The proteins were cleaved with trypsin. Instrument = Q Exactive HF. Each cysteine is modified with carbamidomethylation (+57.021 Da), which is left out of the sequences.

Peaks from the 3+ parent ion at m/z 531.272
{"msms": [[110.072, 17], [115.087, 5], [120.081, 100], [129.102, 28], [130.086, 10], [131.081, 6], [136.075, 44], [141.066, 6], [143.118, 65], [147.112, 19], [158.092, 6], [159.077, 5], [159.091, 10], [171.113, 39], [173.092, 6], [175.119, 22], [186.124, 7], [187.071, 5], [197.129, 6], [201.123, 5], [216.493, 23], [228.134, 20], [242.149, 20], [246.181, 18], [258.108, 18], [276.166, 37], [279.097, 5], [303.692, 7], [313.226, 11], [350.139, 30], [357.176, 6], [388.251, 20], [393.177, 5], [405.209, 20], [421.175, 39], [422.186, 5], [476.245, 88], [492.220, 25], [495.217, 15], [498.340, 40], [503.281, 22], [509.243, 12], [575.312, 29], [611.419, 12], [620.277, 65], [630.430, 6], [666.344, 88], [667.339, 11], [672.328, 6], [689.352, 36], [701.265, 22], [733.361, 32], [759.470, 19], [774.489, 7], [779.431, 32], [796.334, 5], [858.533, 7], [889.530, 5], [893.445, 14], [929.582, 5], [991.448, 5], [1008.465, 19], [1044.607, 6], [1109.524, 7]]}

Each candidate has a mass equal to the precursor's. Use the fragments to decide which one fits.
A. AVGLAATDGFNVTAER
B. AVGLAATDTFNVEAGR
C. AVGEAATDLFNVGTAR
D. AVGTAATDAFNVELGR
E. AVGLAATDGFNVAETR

The peptide is AVGLAATDGFNVAETR (E).

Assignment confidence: high, 99%
Fragment annotation:
| m/z | ion |
|---|---|
| 120.081 | immonium F |
| 143.118 | a2 |
| 158.092 | y1-NH3 |
| 171.113 | b2 |
| 175.119 | y1 |
| 228.134 | b3 |
| 242.149 | int. GLA |
| 276.166 | y2 |
| 405.209 | y3 |
| 476.245 | y4 |
| 575.312 | y5 |
| 672.328 | y6-NH3 |
| 689.352 | y6 |
| 893.445 | y8 |
| 991.448 | y9-NH3 |
| 1008.465 | y9 |
| 1109.524 | y10 |